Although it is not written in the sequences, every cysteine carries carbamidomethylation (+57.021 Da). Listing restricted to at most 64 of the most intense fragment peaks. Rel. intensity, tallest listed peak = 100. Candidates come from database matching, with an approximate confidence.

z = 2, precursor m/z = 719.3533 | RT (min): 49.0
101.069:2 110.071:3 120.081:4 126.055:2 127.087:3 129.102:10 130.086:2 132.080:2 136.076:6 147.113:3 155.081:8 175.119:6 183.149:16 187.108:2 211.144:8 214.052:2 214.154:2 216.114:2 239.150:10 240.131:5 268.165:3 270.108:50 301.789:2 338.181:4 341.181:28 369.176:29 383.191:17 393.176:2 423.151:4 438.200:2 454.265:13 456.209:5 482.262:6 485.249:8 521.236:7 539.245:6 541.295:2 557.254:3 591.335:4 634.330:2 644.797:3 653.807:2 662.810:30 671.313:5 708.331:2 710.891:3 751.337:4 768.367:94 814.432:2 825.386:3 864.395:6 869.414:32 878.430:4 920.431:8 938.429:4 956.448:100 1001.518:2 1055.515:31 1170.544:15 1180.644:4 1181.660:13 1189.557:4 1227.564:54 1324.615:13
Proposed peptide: LPGDVSTPGEFYR
How sure: very strong, 99%
Mods: none | Formula: C65H96N16O21 | Calculated mass: 1436.6936 Da | Explained intensity: 79% | Backbone bonds with an ion: 11 of 12 | Species: Sordaria macrospora | Neutral mass: 1436.692 Da | Stretches of unproven order: G9-E10
Assignments: 120.08 -> imm F, 127.09 -> int(PG-CO), 136.08 -> imm Y, 155.08 -> int(PG), 175.12 -> y1, 183.15 -> a2, 187.11 -> int(VS), 211.14 -> b2, 268.17 -> b3, 270.11 -> int(PGD), 338.18 -> y2, 369.18 -> int(PGDV), 383.19 -> b4, 454.27 -> a5, 456.21 -> int(PGDVS), 482.26 -> b5, 485.25 -> y3, 557.25 -> int(PGDVST), 653.81 -> y12-H2O^2+, 662.81 -> y12^2+, 671.31 -> y5, 751.34 -> y6-NH3, 768.37 -> y6, 869.41 -> y7, 938.43 -> y8-H2O, 956.45 -> y8, 1055.52 -> y9, 1170.54 -> y10, 1227.56 -> y11, 1324.62 -> y12

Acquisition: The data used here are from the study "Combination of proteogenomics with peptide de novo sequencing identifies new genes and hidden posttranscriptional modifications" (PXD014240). The sample originates from Sordaria macrospora. Experimental condition: strain: R19027 (wild type); genotype: wild type; genome: PRJNA391581; material: mycelium; time: 7 days; medium: BMM liquid medium; method: trypsin digestion, pH 8. The proteins had been digested by trypsin.